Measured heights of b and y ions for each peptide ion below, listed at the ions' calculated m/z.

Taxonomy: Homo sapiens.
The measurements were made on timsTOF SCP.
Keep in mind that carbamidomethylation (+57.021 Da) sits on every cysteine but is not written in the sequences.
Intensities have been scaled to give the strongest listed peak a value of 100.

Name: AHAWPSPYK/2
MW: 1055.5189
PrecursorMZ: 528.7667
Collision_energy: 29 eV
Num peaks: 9
280.140 93 b3
407.229 100 y3
466.220 88 b4
494.261 65 y4
591.314 92 y5
650.305 39 b6
777.393 44 y6
848.430 50 y7
910.421 80 b8

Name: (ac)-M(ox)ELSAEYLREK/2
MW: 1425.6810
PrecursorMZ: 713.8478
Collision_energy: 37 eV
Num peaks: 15
276.155 58 y2
319.096 100 b2
432.180 20 b3
432.257 55 y3
519.212 46 b4
545.341 62 y4
708.404 39 y5
719.292 32 b6
837.446 87 y6
882.355 36 b7
908.484 47 y7
995.516 40 y8
1108.600 32 y9
1237.642 24 y10
1280.583 29 b10

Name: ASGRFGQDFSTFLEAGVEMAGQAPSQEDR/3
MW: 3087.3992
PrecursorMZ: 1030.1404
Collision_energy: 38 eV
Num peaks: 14
519.267 75 b5
659.788 41 y12^2
731.332 42 y6
802.369 57 y7
837.873 96 y16^2
885.926 78 b17^2
930.428 54 y8
950.447 43 b18^2
987.449 80 y9
1015.967 95 b19^2
1018.473 61 y19^2
1051.486 100 b20^2
1179.545 72 b23^2
1189.527 90 y11

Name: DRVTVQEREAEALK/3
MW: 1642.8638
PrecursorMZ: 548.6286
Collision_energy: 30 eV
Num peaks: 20
260.197 13 y2
272.135 19 b2
331.234 30 y3
414.714 23 b7^2
472.251 32 b4
473.254 20 y8^2
492.765 25 b8^2
531.314 18 y5
537.283 7 y9^2
557.286 14 b9^2
571.320 13 b5
592.805 24 b10^2
637.341 29 y11^2
657.326 100 b11^2
660.356 18 y6
686.875 18 y12^2
692.844 61 b12^2
699.378 10 b6
749.386 54 b13^2
828.421 7 b7

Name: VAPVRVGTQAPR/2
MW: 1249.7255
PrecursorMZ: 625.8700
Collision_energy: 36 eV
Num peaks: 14
272.172 69 y2
471.267 66 y4
523.335 68 b5
572.315 67 y5
622.404 82 b6
629.337 67 y6
679.425 100 b7
728.405 70 y7
780.473 44 b8
908.531 62 b9
979.568 65 b10
983.574 7 y9
1076.621 44 b11
1080.627 32 y10

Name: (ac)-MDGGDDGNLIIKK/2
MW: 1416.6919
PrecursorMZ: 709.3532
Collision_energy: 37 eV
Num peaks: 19
275.208 60 y2
289.085 59 b2
346.107 50 b3
388.292 100 y3
403.128 97 b4
501.376 63 y4
518.155 55 b5
614.460 49 y5
633.182 69 b6
728.503 88 y6
785.524 53 y7
804.246 31 b8
900.551 47 y8
917.331 41 b9
1015.578 77 y9
1030.415 45 b10
1072.600 37 y10
1129.621 37 y11
1244.648 84 y12

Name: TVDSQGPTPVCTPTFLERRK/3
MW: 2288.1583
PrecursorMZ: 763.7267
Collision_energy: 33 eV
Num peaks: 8
316.150 88 b3
403.182 68 b4
752.409 96 y12^2
786.363 42 b8
851.459 100 y14^2
879.970 98 y15^2
943.999 46 y16^2
1045.028 79 y18^2

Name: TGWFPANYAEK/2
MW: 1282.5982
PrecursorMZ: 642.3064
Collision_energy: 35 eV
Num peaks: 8
345.156 100 b3
492.224 98 b4
510.256 79 y4
624.299 68 y5
695.336 60 y6
774.357 33 b7
792.389 100 y7
939.457 81 y8

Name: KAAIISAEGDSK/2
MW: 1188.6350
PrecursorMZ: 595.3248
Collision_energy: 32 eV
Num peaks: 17
234.145 38 y2
271.176 52 b3
384.261 42 b4
406.193 64 y4
497.345 36 b5
535.236 30 y5
584.377 40 b6
606.273 100 y6
655.414 19 b7
693.305 58 y7
784.456 38 b8
806.389 47 y8
919.473 28 y9
956.505 31 b10
990.510 21 y10
1043.537 42 b11
1061.547 24 y11

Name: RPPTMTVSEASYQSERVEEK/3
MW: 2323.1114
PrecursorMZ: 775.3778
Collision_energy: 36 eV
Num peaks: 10
405.198 81 y3
504.266 79 y4
724.846 100 b13^2
771.358 86 y13^2
789.410 82 y6
870.450 24 b8
871.416 41 y15^2
1004.501 31 y8
1084.512 26 y19^2
1157.562 77 b11

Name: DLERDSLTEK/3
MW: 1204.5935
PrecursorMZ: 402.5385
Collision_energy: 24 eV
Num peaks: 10
276.155 42 y2
377.203 26 y3
424.727 30 y7^2
489.249 100 y8^2
490.287 20 y4
545.791 39 y9^2
577.319 22 y5
692.346 35 y6
716.321 24 b6
829.405 19 b7